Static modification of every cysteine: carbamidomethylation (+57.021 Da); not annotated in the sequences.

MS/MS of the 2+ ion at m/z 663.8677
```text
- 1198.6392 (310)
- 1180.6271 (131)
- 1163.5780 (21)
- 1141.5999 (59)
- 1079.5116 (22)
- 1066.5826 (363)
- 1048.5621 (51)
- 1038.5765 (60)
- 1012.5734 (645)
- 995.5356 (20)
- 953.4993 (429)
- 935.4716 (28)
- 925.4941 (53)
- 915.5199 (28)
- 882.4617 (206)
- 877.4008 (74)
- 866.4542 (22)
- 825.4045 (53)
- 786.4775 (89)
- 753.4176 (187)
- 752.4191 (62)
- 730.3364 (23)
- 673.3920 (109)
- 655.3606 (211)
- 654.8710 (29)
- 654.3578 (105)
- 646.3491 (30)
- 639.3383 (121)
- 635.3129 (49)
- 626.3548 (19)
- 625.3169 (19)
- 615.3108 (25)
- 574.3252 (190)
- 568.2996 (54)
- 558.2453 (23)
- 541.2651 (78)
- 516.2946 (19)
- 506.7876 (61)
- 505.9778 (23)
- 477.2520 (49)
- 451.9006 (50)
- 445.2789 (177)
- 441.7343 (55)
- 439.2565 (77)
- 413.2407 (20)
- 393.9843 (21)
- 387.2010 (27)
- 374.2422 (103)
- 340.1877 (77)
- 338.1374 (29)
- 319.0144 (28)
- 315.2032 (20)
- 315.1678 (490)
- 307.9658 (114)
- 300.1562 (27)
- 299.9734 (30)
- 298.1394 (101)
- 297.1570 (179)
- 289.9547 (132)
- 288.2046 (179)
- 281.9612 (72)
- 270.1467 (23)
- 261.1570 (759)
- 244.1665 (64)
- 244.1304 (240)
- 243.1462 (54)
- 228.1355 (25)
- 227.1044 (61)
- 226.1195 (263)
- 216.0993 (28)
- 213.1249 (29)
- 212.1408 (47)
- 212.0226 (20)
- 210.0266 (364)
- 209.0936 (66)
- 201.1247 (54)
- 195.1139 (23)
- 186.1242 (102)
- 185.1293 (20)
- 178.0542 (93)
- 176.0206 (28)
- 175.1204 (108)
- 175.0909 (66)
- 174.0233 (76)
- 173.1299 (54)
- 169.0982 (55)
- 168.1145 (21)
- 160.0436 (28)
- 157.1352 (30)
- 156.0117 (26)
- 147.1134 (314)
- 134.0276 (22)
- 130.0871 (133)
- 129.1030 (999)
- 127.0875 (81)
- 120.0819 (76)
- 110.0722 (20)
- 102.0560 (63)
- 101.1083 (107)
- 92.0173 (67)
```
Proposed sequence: KGEPELVEAINK
ID confidence: 99%
PTMs: none
Cleavages seen: 11 of 11
Assignments: a1 (101.1083), imm. E (102.0560), y1-H2O (129.1030), y1-NH3 (130.0871), y1 (147.1134), int(AI-CO) (157.1352), b2-H2O (168.1145), b2-NH3 (169.0982), int(AI) (185.1293), b2 (186.1242), int(EP-H2O) (209.0936), int(EP) (227.1044), int(IN) (228.1355), y2-H2O (243.1462), y2-NH3 (244.1304), y2 (261.1570), b3-H2O (297.1570), b3-NH3 (298.1394), int(VEA) (300.1562), b3 (315.1678), int(PEL) (340.1877), y3 (374.2422), int(LVEA) (413.2407), int(PELV) (439.2565), b8++ (441.7343), y4 (445.2789), b9++ (477.2520), y9++ (506.7876), b5 (541.2651), int(PELVE) (568.2996), y5 (574.3252), int(PELVEA) (639.3383), precursor-H2O++ (654.8710), precursor-NH3++ (655.3606), y6 (673.3920), b7 (753.4176), y7 (786.4775), b8 (882.4617), y8 (915.5199), b9 (953.4993), y9 (1012.5734), b10 (1066.5826), b11 (1180.6271), y11 (1198.6392)

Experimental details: Digestion: trypsin. The experiment used Q Exactive as its mass spectrometer.